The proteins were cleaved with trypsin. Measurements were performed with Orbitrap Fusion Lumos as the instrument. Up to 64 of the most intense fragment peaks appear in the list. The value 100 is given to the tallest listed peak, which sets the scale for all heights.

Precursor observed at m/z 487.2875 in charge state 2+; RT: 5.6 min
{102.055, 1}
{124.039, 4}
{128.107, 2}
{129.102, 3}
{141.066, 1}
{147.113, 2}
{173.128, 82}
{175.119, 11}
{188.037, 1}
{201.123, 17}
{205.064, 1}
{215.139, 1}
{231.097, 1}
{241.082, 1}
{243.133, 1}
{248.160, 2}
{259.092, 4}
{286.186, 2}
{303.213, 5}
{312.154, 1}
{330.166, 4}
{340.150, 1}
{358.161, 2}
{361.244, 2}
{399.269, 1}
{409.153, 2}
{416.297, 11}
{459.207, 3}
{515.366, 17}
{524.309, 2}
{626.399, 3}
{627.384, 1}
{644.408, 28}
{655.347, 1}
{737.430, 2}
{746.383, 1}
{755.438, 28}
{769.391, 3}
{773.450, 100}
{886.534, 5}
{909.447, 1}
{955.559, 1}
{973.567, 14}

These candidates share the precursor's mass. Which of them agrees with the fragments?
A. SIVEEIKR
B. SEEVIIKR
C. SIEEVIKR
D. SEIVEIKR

SIEEVIKR, option C. The matched b and y ions number 6 for A, 4 for B, 10 for C and 6 for D.

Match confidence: 99%
Fragment assignments: 773.45 y6+; 173.13 a2+; 644.41 y5+; 755.44 y6-H2O+; 515.37 y4+; 201.12 b2+; 973.57 p+; 416.30 y3+; 175.12 y1+; 886.53 y7+; 303.21 y2+; 259.09 int EE; 330.17 b3+; 459.21 b4+; 626.40 y5-H2O+; 358.16 int EEV; 286.19 y2-NH3+; 231.10 int EE-CO; 102.06 E immonium; 241.08 int EE-H2O; 215.14 int IE-CO; 312.15 b3-H2O+; 399.27 y3-NH3+; 627.38 y5-NH3+; 243.13 int IE; 340.15 int EEV-H2O